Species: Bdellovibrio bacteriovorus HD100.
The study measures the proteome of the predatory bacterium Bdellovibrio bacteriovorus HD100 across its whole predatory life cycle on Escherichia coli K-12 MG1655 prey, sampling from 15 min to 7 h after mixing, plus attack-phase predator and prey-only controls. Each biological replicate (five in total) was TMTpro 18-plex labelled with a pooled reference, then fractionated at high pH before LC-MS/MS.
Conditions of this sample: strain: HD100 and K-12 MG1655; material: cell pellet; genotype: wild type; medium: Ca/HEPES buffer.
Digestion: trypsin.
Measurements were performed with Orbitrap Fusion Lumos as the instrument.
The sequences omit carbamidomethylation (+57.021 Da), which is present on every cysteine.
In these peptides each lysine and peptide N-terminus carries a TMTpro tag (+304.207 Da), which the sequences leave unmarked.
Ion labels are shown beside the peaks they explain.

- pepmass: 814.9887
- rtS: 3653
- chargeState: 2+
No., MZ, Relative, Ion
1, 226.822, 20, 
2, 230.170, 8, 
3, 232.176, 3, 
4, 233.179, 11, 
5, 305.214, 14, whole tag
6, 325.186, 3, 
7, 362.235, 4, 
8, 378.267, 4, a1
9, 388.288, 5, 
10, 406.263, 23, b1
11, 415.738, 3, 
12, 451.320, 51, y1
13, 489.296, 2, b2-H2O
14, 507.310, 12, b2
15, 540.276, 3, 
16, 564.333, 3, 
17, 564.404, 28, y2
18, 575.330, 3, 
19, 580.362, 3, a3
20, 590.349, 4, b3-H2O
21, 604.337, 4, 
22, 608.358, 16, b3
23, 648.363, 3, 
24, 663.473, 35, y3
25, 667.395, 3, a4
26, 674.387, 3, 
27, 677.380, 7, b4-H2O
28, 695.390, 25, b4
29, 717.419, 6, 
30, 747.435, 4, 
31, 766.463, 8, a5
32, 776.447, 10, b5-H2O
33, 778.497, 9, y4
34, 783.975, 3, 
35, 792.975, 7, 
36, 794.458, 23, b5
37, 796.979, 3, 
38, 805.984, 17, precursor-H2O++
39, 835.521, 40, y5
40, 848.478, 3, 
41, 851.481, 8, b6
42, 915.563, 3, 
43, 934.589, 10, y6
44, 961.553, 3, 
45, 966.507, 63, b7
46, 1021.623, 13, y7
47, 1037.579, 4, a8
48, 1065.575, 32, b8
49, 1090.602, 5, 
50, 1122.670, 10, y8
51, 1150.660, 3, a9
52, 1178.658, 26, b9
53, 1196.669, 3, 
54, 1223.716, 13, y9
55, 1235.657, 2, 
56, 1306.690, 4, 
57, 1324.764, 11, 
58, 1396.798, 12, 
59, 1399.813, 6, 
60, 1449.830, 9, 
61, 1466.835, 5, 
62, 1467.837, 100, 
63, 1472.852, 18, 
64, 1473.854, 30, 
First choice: TTTSVGDVLK
Match confidence: almost certain
Also possible: none in contention
Modifications: only the fixed ones
Chemical formula: C59[13C]14H127N13[15N]4O23
Intensity explained: 63%
Bonds covered: 9 of 9
Source protein: DUF3570 domain-containing protein (Bd0652, Q6MQ34)
Protein positions: 57-66
Protein's organism: Bdellovibrio bacteriovorus
Precursor neutral mass: 1627.963 Da
Probably co-isolated: NANLVVVM(+15.99)GGNAAEAHPVGFR/3 at m/z 815.10, with y5 575.330, b3 604.337, b4 717.419, b6 915.563